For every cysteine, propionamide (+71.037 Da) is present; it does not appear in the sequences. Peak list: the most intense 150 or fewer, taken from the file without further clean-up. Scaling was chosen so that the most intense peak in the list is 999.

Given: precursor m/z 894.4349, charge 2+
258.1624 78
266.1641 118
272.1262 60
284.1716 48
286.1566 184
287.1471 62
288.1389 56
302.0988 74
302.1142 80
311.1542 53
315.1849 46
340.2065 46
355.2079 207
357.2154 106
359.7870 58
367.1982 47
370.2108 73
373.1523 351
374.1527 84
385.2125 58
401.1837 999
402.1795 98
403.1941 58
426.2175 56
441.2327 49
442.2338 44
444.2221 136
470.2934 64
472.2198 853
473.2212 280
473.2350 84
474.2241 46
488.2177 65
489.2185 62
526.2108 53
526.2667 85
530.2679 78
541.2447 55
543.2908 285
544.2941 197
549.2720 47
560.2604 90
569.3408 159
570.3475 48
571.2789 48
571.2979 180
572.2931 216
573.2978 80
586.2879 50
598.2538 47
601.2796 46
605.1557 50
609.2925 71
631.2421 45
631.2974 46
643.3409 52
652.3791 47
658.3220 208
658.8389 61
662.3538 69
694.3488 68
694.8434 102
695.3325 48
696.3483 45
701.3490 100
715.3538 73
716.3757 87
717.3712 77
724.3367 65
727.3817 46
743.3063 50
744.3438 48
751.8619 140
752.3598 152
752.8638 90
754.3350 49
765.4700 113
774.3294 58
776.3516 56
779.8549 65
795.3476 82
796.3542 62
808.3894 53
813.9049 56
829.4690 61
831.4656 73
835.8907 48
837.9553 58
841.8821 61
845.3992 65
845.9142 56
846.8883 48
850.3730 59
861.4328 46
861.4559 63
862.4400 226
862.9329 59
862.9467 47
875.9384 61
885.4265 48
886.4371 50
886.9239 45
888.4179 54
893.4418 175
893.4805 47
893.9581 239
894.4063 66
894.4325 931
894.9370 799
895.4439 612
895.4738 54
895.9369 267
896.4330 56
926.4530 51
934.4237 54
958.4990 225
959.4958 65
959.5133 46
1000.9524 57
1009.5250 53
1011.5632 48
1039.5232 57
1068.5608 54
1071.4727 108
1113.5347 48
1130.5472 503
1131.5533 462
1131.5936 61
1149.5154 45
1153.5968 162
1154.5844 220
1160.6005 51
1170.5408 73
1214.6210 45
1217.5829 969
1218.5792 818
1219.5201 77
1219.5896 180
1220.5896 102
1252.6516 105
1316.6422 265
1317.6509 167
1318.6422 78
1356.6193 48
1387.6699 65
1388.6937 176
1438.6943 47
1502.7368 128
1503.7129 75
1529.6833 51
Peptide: VWDAVSGDELM[Oxidation]TLAHK
P(correct): 99%
Modifications: oxidation on M11
Chemical formula: C78H122N20O26S
Calculated monoisotopic mass: 1786.8560 Da
Share of listed intensity explained: 63%
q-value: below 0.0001
Order not fixed by the main ion series: V1-W2, T12-L13, H15-K16
Fragment annotation: 401.1837 b3, 1217.5829 y11, 894.4325 p²⁺, 472.2198 b4, 1218.5792 y11 iso1, 894.9370 p²⁺ iso1, 895.4439 p²⁺ iso2, 1130.5472 y10, 1131.5533 y10 iso1, 373.1523 internal WDA, 543.2908 a5, 473.2212 b4 iso1, 1316.6422 y12, 862.4400 p-CH4SO²⁺, 958.4990 y8, 658.3220 b6, 355.2079 y3, 544.2941 a5 iso1, 286.1566 b2, 1219.5896 y11 iso2, 1317.6509 y12 iso1, 569.3408 y5, 752.3598 y14²⁺ iso1, 751.8619 y14²⁺, 444.2221 a4, 1502.7368 y14, 1252.6516 y12-CH4SO, 1220.5896 y11 iso3, 752.8638 y14²⁺ iso2, 716.3757 y6, 374.1527 internal WDA iso1, 302.1142 internal WD, 258.1624 a2, 1219.5201 b11, 302.0988 internal GDE, 715.3538 b7, 609.2925 y11²⁺, 662.3538 y13-CH4SO²⁺, 694.3488 y13²⁺, 959.4958 y8 iso1, 1387.6699 y13, 658.8389 y12²⁺, 829.4690 y7, 1009.5250 y9-CH4SO, 284.1716 y2, 570.3475 y5 iso1, 571.2789 b5, 1113.5347 y10-NH3, 835.8907 y15-H2O²⁺, 885.4265 p-H2O²⁺, 652.3791 y6-CH4SO, 862.9467 p-CH4SO²⁺ iso1, 474.2241 b4 iso2

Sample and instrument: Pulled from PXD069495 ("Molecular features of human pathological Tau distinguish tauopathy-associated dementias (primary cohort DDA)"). The sample under study is from Homo sapiens. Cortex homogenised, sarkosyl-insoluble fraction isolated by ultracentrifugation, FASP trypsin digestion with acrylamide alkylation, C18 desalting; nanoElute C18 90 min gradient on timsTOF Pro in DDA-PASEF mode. Sample conditions: material: cerebral cortex; clinical group: chronic traumatic encephalopathy; extract: sarkosyl-insoluble fraction. Digestion: trypsin. The measurements were made on timsTOF Pro.